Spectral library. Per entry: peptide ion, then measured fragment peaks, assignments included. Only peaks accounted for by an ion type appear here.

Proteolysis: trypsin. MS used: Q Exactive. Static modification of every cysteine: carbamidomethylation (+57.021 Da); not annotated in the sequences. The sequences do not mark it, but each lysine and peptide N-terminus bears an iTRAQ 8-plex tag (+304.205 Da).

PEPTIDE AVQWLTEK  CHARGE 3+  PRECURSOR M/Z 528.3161
<peaks>
(101.071,18) imm Q
(159.092,100) imm W
(305.208,17) tag ion
(376.245,64) b1
(447.316,4) a2
(451.314,48) y1
(475.313,43) b2
(580.356,16) y2
(603.372,75) b3
(681.404,28) y3
(761.456,7) a4
(789.450,15) b4
(794.486,4) y4
</peaks>
Probability correct: 99%